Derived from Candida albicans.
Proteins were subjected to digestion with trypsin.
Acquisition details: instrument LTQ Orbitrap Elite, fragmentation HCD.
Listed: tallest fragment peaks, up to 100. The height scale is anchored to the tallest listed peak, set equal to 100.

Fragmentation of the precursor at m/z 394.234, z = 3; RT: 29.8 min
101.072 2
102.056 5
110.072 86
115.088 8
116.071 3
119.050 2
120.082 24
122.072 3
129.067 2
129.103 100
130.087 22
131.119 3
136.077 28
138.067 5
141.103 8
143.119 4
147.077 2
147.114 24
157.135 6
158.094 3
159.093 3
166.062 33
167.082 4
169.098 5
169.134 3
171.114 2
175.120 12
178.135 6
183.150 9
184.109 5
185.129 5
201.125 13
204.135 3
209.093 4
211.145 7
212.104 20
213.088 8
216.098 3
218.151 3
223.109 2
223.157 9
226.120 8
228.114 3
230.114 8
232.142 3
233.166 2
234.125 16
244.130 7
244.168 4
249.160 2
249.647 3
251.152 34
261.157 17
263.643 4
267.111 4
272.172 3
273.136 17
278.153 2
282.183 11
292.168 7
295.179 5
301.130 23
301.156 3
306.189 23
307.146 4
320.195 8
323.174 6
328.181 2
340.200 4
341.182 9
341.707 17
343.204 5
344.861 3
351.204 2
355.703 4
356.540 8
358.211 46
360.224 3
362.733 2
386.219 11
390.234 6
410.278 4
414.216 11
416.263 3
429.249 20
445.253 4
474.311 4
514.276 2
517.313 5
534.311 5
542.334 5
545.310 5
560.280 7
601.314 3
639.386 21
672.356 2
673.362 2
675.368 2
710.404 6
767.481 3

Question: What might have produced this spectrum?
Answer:
1) IHYKPLAPNK (firm, 99%)

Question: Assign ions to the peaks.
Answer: [(129.103, "y1-H2O"), (110.072, "immonium H"), (358.211, "y3"), (251.152, "b2"), (136.077, "immonium Y"), (147.114, "y1"), (130.087, "y1-NH3"), (639.386, "y6"), (429.249, "y4"), (261.157, "y2"), (386.219, "a3"), (414.216, "b3"), (282.183, "internal PLA"), (223.157, "a2"), (341.182, "y3-NH3"), (356.540, "y9+++"), (320.195, "y6++"), (244.130, "y2-NH3"), (542.334, "y5"), (534.311, "y9++"), (340.200, "y3-H2O"), (410.278, "internal KPLA"), (767.481, "y7")]